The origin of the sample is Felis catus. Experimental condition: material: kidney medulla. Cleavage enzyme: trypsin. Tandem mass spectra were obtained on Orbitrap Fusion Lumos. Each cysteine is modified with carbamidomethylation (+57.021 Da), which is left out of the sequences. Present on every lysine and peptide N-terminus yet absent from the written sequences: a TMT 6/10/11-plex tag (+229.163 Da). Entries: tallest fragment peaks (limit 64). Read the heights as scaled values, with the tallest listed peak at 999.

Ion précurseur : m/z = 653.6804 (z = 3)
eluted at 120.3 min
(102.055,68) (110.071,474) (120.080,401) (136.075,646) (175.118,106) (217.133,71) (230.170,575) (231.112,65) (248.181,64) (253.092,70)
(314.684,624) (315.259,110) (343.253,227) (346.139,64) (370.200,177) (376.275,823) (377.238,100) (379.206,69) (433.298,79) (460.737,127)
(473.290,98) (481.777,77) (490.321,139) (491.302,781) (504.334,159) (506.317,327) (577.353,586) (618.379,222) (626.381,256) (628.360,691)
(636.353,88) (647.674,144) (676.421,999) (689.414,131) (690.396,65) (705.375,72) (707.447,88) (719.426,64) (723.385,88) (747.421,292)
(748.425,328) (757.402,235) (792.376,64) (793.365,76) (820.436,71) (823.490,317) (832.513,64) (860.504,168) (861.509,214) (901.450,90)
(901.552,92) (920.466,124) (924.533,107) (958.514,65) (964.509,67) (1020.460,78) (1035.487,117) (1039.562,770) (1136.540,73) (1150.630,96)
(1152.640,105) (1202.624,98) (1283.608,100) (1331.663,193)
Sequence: LYAVFTDYEHDK
Conf.: 0.99
Molecular formula: C86[13C]8H137N17[15N]2O26; Calculated monoisotopic mass: 1958.0191 Da; Bonds covered: 11 of 11; Taxon: Felis catus; Stretches of unproven order: none
Interpreted peaks:
(102.055,68)[immonium E] (110.071,474)[immonium H] (120.080,401)[immonium F] (136.075,646)[immonium Y] (175.118,106)[n/a] (217.133,71)[n/a] (230.170,575)[tag ion] (231.112,65)[n/a] (248.181,64)[n/a] (253.092,70)[int. HD]
(314.684,624)[y3++] (315.259,110)[a1] (343.253,227)[b1] (346.139,64)[n/a] (370.200,177)[y4-H2O++] (376.275,823)[y1] (377.238,100)[n/a] (379.206,69)[y4++] (433.298,79)[n/a] (460.737,127)[y5++]
(473.290,98)[y2-H2O] (481.777,77)[n/a] (490.321,139)[n/a] (491.302,781)[y2] (504.334,159)[n/a] (506.317,327)[b2] (577.353,586)[b3] (618.379,222)[n/a] (626.381,256)[n/a] (628.360,691)[y3]
(636.353,88)[n/a] (647.674,144)[parent-H2O+++] (676.421,999)[b4] (689.414,131)[n/a] (690.396,65)[n/a] (705.375,72)[n/a] (707.447,88)[n/a] (719.426,64)[n/a] (723.385,88)[n/a] (747.421,292)[n/a]
(748.425,328)[n/a] (757.402,235)[y4] (792.376,64)[b11++] (793.365,76)[n/a] (820.436,71)[n/a] (823.490,317)[b5] (832.513,64)[n/a] (860.504,168)[n/a] (861.509,214)[n/a] (901.450,90)[n/a]
(901.552,92)[n/a] (920.466,124)[y5] (924.533,107)[b6] (958.514,65)[n/a] (964.509,67)[n/a] (1020.460,78)[n/a] (1035.487,117)[y6] (1039.562,770)[b7] (1136.540,73)[y7] (1150.630,96)[n/a]
(1152.640,105)[n/a] (1202.624,98)[b8] (1283.608,100)[y8] (1331.663,193)[b9]